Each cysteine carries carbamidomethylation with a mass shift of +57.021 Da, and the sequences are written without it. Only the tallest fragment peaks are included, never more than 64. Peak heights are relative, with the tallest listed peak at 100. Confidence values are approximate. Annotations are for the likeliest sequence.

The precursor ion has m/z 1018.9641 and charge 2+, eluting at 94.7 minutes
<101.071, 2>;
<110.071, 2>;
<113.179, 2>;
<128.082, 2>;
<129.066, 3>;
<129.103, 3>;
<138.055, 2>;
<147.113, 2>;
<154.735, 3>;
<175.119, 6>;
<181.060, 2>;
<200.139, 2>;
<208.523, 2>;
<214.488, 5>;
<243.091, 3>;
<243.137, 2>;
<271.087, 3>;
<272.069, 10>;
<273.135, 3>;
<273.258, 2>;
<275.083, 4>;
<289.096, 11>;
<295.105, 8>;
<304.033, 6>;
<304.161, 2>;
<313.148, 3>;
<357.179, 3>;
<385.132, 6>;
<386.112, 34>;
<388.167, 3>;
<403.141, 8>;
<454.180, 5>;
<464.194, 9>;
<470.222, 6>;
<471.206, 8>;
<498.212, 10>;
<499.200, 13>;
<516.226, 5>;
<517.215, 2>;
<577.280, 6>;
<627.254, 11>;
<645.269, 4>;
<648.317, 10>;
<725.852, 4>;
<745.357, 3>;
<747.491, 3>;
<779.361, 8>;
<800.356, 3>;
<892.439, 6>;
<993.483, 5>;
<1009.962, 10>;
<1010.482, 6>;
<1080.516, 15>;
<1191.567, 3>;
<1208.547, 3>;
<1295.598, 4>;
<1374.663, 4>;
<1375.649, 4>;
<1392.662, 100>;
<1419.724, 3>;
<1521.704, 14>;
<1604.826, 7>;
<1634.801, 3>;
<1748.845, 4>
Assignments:
175.119	y(1)
304.161	y(2)
464.194	y(3)
577.280	y(4)
648.317	y(5)
779.361	y(6)
892.439	y(7)
993.483	y(8)
1080.516	y(9)
1295.598	y(11)
1392.662	y(12)
1521.704	y(13)
1634.801	y(14)
1748.845	y(15)
289.096	b(2)
403.141	b(3)
516.226	b(4)
645.269	b(5)
1191.567	y(10)-NH3
1374.663	y(12)-H2O
1375.649	y(12)-NH3
271.087	b(2)-H2O
272.069	b(2)-NH3
385.132	b(3)-H2O
386.112	b(3)-NH3
498.212	b(4)-H2O
499.200	b(4)-NH3
627.254	b(5)-H2O
101.071	a(1)
1009.962	precursor-H2O²⁺
243.137	internal LE
275.083	internal CN
357.179	internal NLE
388.167	internal CNL
Top hit: QCNLEPSQSTLMALCER
Confidence: confident
Molecular formula: C81H137N25O30S3; Calculated monoisotopic mass: 2035.9125 Da; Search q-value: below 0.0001; Source protein: Invasion antigen B (ciaB, A0AAI8MMN6); Residues: 50-66; Species: Helicobacter cinaedi; Measured neutral mass: 2035.914 Da

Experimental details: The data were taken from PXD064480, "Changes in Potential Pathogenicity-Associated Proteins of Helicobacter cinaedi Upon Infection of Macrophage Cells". Taxonomy: Helicobacter cinaedi CCUG 18818 = ATCC BAA-847. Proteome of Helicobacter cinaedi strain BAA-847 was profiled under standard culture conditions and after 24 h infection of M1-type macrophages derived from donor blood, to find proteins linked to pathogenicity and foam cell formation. Conditions of this sample: strain: ATCC BAA-847. Digested with trypsin. The instrument was Q Exactive HF.